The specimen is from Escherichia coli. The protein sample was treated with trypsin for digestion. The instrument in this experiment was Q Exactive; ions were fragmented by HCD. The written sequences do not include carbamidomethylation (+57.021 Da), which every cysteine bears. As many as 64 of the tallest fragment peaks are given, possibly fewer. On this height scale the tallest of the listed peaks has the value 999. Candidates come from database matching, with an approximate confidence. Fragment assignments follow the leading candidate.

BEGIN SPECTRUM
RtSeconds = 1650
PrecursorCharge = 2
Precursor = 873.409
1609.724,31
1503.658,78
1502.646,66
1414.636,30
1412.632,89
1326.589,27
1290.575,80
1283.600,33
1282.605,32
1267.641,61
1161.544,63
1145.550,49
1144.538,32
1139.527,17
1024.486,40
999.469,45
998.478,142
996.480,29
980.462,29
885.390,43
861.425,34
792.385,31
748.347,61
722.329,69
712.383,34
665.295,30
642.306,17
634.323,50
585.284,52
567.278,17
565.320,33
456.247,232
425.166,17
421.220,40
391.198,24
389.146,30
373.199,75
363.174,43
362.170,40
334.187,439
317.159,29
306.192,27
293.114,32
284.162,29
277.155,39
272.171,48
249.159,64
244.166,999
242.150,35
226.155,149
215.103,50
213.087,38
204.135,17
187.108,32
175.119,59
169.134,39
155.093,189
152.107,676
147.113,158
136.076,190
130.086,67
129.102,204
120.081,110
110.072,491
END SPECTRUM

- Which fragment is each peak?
  147.113  y1 +K
244.166  y2 +P
456.247  y4 +PD
585.284  y5 +E
748.347  y6 +Y
861.425  y7 +L
1024.486  y8 +Y
1139.527  y9 +D
1412.632  y11 +SW
334.187  b2 +HK[Crotonyl]
421.220  b3 +S
722.329  b5 +WD
885.390  b6 +Y
998.478  b7 +L
1161.544  b8 +Y
1290.575  b9 +E
1502.646  b11 +PD
129.102  y1-H2O
130.086  y1-NH3
226.155  y2-H2O
567.278  y5-H2O
317.159  b2-NH3
980.462  b7-H2O
306.192  a2
213.087  internal PD
249.159  internal YL-CO
277.155  internal YL
284.162  internal K[Crotonyl]S
293.114  internal YE
389.146  internal SWD
110.072  Imm-H
136.076  Imm-Y
1503.658  b11 13C

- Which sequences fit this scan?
  HK[Crotonyl]SWDYLYEPDPK
Assignment confidence: 99%